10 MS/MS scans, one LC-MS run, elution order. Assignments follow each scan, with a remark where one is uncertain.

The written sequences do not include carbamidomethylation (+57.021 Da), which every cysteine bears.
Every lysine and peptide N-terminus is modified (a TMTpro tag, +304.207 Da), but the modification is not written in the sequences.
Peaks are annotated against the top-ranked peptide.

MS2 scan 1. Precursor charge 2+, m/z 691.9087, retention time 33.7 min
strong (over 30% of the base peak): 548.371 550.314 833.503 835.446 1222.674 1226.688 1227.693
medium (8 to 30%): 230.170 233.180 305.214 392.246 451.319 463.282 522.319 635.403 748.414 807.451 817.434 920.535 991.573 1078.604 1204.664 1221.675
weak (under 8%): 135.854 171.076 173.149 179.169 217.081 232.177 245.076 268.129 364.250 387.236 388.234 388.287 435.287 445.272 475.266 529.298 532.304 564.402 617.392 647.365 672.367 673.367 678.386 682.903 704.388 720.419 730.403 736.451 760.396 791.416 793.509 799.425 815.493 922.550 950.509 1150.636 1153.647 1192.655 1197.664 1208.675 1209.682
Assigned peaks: y1 +K (451.319), y2 +P (548.371), y3 +S (635.403), y4 +T (736.451), y5 +P (833.503), y6 +S (920.535), b2 +AS (463.282), b3 +S (550.314), b4 +P (647.365), b5 +T (748.414), b6 +S (835.446), y3-H2O (617.392), y5-H2O (815.493), b2-H2O (445.272), b3-H2O (532.304), b5-H2O (730.403), b6-H2O (817.434), a2 (435.287), a3 (522.319), a5 (720.419), a6 (807.451), p-H2O++ (682.903), whole tag (305.214)
Ranking: {"ASSPTSPK": "low, 60%", "something unlisted": "low, 40%"}
Precursor neutral mass: 1381.803 Da

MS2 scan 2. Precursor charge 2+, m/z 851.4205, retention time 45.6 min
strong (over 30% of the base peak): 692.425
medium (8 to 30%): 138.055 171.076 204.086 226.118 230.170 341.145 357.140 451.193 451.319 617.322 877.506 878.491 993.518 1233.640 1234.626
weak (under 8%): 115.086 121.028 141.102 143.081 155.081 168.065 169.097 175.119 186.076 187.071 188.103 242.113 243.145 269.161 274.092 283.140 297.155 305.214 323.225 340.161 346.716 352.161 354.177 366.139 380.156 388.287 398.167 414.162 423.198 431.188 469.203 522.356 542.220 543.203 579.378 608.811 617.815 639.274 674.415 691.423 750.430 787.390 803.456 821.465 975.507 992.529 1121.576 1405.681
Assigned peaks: none
Ranking: not identified
Precursor neutral mass: 1700.826 Da

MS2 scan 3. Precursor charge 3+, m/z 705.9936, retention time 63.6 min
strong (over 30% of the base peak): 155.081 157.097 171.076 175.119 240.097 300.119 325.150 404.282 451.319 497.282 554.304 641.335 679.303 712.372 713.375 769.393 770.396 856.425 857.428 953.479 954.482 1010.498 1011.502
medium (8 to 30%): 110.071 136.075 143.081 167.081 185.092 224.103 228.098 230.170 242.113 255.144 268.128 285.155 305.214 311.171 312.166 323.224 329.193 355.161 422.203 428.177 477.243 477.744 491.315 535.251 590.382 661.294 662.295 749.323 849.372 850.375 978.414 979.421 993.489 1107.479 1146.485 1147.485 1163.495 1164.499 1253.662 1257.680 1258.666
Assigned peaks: none
Ranking: no peptide assigned
Precursor neutral mass: 2114.959 Da

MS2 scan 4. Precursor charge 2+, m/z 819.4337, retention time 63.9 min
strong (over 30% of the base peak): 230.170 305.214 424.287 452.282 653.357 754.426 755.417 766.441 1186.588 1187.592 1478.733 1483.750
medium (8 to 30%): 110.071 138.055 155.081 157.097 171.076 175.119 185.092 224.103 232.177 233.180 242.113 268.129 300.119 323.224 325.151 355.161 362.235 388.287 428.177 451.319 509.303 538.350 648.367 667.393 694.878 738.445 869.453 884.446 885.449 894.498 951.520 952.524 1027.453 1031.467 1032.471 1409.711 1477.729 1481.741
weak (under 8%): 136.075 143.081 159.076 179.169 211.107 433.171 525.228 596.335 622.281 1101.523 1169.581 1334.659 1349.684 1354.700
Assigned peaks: y1 +K (451.319), y2 +S (538.350), y3 +E (667.393), y4 +S (754.426), y5 +D (869.453), y8 +PGY (1186.588), b1 +F (452.282), b5 (884.446), a1 (424.287), internal PGYD (433.171), imm. Y (136.075), whole tag (305.214)
Ranking: {"FPGYDSESK": "high, 90%"}
Share of listed intensity explained: 30%; Precursor neutral mass: 1636.853 Da

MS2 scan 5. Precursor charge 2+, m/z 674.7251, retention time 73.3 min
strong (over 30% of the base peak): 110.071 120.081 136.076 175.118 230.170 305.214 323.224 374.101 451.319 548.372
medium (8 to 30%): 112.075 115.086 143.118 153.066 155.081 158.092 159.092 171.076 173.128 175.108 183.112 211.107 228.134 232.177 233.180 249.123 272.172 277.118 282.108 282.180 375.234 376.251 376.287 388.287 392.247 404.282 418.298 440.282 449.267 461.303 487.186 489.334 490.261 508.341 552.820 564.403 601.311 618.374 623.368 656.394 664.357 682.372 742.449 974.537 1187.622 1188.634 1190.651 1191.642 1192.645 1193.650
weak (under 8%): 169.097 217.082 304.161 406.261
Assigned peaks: none
Ranking: no confident match
Precursor neutral mass: 1347.436 Da

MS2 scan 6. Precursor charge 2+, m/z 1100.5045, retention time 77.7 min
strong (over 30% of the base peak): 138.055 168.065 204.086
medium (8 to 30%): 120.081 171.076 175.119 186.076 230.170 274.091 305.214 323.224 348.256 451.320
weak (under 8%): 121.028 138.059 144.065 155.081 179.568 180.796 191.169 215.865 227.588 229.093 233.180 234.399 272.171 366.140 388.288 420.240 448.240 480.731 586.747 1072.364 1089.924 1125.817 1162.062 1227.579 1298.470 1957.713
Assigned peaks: none
Ranking: none found
Precursor neutral mass: 2198.994 Da

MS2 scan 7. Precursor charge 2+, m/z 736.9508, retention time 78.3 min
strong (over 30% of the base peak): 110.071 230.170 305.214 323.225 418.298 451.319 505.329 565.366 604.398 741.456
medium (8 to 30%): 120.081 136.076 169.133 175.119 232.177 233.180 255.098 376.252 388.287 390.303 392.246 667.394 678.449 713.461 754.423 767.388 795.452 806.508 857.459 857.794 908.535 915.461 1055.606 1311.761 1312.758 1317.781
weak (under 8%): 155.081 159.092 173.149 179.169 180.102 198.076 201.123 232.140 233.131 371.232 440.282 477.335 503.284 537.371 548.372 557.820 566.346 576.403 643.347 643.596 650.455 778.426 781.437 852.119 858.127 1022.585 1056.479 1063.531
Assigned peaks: y1 +K (451.319), y2 +D (566.346), y3 +T (667.394), y4 +Q (795.452), y5 +I (908.535), y6 +F (1055.606), b1 +I (418.298), b2 +F (565.366), b3 +I (678.449), b4 +Q (806.508), b6 +TD (1022.585), y4-NH3 (778.426), a1 (390.303), a2 (537.371), a3 (650.455), imm. F (120.081), whole tag (305.214)
Ranking: {"IFIQTDK": "low, 40%", "IIFQTDK": "very low, 15%", "FIIQSEK": "very low, 5%", "something unlisted": "low, 40%"}
Precursor neutral mass: 1471.887 Da

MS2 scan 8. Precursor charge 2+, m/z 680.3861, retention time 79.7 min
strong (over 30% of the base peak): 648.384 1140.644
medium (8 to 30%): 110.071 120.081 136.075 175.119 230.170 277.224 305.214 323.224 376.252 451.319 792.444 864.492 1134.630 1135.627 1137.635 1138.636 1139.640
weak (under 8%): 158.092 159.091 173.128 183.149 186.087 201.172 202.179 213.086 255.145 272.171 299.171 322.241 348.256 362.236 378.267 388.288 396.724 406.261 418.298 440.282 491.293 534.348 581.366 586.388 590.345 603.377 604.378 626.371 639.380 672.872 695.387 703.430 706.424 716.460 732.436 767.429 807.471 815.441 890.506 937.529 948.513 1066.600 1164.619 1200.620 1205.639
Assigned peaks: y1 +R (175.119), y6 (706.424), y7 +T (807.471), b1 +T (406.261), b4 +M[+15.9949]TL (767.429), y1-NH3 (158.092), y8-CH4SO (890.506), b3-CH4SO (590.345), b4-CH4SO (703.430), b6-CH4SO (937.529), a1 (378.267), p-CH4SO++ (648.384), imm. F (120.081), whole tag (305.214)
Ranking: {"TM[+15.9949]TLFSALR": "moderate, 65%", "something unlisted": "very low, 35%"}
Precursor neutral mass: 1358.758 Da

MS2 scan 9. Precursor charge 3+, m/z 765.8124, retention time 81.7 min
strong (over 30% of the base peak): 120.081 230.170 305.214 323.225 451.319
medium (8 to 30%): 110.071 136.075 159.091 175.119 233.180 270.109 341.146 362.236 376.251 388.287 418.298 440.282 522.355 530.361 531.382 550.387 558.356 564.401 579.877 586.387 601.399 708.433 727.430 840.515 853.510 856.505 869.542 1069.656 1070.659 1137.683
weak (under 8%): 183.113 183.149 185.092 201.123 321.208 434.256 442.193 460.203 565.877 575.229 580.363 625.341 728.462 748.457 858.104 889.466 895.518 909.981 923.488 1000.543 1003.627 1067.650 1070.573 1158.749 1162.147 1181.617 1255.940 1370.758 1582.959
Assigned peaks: y1 +K (451.319), y2 +E (580.363), y3 +F (727.430), y4 +L (840.515), y7 +PTV (1137.683), y10++ +PAK (869.542), b1 +G (362.236), b3 +PV (558.356), b6 +PAK (1158.749), b6++ (579.877), b9++ +PTV (728.462), b5-H2O (708.433), a3 (530.361), internal PAK (601.399), imm. F (120.081), whole tag (305.214)
Ranking: {"GPVPAKPTVLFEK": "high, 95%"}
Share of listed intensity explained: 36%; Precursor neutral mass: 2294.415 Da

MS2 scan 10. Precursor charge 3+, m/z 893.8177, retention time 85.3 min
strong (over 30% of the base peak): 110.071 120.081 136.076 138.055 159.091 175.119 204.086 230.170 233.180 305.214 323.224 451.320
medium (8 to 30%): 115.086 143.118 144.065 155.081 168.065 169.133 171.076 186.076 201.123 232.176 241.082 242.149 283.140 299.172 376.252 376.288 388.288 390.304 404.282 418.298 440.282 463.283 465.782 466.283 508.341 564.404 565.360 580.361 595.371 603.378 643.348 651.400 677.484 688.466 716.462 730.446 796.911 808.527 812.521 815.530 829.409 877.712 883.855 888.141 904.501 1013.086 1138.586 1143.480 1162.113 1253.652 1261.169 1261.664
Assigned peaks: none
Ranking: none found
Precursor neutral mass: 2678.431 Da

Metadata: The sample was taken from Homo sapiens. The proteins had been digested by trypsin. The fragmentation method was HCD, and the measurements were made on Orbitrap Exploris 480.